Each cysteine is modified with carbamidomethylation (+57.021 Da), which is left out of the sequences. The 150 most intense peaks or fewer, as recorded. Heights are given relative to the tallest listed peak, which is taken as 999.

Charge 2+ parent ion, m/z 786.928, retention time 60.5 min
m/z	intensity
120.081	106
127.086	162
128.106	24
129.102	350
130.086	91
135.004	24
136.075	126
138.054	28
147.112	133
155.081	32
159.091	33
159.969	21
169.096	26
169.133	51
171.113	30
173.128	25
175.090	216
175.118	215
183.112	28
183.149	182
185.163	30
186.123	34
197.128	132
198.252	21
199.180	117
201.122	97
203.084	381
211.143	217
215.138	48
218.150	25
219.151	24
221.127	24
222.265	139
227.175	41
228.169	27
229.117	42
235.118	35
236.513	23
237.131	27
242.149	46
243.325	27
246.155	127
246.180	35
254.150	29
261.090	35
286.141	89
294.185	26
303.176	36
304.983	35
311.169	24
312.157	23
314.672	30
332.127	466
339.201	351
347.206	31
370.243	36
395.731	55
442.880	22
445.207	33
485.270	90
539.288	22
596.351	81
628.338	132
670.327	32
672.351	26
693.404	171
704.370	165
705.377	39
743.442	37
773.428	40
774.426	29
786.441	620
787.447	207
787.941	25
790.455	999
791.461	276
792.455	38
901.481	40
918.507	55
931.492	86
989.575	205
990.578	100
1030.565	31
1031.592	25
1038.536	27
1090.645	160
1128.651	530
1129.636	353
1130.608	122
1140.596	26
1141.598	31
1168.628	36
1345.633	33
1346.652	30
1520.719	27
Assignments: {"175.118": "y1", "303.176": "y2", "596.351": "y5", "693.404": "y6", "790.455": "y7", "395.731": "y7++", "918.507": "y8", "1031.592": "y9", "1128.651": "y10", "203.084": "b2", "332.127": "b3", "445.207": "b4", "773.428": "y7-NH3", "901.481": "y8-NH3", "175.090": "a2", "339.201": "internal PLQ", "774.426": "y7-NH3 13C", "791.461": "y7 13C"}
Likeliest peptide: AMEIPLQPPPPVQR (confidence 99%)
Chemical formula: C71H117N19O19S
Monoisotopic mass: 1571.8494 Da
Bonds covered: 10 of 13
Source protein: Golgi reassembly-stacking protein 1 (Gorasp1, Q91X51)
Organism: Mus musculus
Residues whose order the peaks leave open: A1-M2, P10-V12

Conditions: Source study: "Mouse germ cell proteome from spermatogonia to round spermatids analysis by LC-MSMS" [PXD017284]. Sample organism: Mus musculus. Sample conditions: material: male germ cells; fraction: fraction 4. Enzyme used for proteolysis: trypsin. MS instrument: Q Exactive HF | fragmentation: HCD.